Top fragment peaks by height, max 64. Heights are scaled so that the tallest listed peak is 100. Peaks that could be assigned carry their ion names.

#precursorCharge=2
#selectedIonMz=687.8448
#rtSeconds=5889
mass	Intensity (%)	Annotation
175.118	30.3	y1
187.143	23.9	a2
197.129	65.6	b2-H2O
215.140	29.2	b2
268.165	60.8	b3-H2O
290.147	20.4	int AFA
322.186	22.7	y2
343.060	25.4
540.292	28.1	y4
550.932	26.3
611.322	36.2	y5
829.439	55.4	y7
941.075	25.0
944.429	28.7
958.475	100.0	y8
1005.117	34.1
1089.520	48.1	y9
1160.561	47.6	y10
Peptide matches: {"LTAMEAFAAFFR": "near certain, 99%"}
Modifications: none; Elemental formula: C65H95N15O16S; Calculated mass: 1373.6802 Da; Precursor mass error: -3.7 ppm; Protein match: Importin subunit beta-3 (MMYC01_207965, A0A175VUR9); Residues: 196-207; Residues whose order the peaks leave open: L1-T2, A6-F7, A9-F10

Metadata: Species sampled: Madurella mycetomatis. Experimental condition: strain: MM55; material: mycelia; treatment: iron limitation; time: 7 days; medium: iron-deplete yeast nitrogen base with glucose and glutamine, pH 6.5; extract: SDS lysate, FASP tryptic digest. Proteins were digested with trypsin. The fragmentation method was HCD, and the measurements were made on Q Exactive.